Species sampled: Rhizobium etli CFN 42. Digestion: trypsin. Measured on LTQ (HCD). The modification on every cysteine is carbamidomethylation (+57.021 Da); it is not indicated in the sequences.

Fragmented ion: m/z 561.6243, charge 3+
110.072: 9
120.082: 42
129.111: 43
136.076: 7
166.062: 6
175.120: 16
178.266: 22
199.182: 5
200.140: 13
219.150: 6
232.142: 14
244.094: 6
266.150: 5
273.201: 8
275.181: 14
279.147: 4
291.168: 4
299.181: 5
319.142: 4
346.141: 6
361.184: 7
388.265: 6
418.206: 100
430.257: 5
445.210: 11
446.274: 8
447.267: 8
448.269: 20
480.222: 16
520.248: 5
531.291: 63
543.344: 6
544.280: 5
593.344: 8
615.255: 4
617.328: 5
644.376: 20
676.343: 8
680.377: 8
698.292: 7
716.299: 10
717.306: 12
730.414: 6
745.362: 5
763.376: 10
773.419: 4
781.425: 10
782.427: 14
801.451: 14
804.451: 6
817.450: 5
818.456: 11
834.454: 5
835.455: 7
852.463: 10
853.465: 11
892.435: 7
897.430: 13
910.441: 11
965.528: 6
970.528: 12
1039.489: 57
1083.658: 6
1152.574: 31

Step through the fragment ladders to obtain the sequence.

Precursor m/z 561.6243, charge 3+, neutral mass 1681.851 Da.

With water plus a proton (19.018) as the starting point, the y ladder from the C-terminus reads:
y1 175.120: +156.102 = R
y2 232.142: +57.022 = G
y3 361.184: +129.042 = E
y4 418.206: +57.022 = G
y5 531.291: +113.085 = L/I
y6 644.376: +113.085 = L/I
y7 773.419: +129.043 = E
From the last y ion to the intact peptide (MH+): 909.44 = an open gap

The b ions, taken from the N-terminus, build up from a proton (1.007):
b2 244.094: +243.087 = maybe D + Q, or E + N, or G + W; order not shown
b4 480.222: +236.128 = maybe H + V; order not shown
b6 676.343: +196.121 = maybe P + V; order not shown
b7 763.376: +87.033 = S
b8 910.441: +147.065 = F
b9 1039.489: +129.048 = E
b10 1152.574: +113.085 = L/I

From these steps alone: (243.087 Da)(236.128 Da)(196.121 Da)SFELLGEGR. Read L as L or I.

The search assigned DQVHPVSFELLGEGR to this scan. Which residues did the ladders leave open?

DQ weighs 243.086, for the gap of 243.087.
VH weighs 236.127, for the gap of 236.128.
PV weighs 196.121, for the gap of 196.121.
The whole peptide comes to 1681.842 Da, against 1681.851 measured.

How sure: high
Peak labels:
y1: 175.12
y2: 232.14
y3: 361.18
y4: 418.21
y5: 531.29
y5 2+: 266.15
y6: 644.38
y7: 773.42
b2: 244.09
b4: 480.22
b6: 676.34
b7: 763.38
b8: 910.44
b9: 1039.49
b9 2+: 520.25
b10: 1152.57
b7-H2O: 745.36
b8-H2O: 892.44
immonium H: 110.07
immonium F: 120.08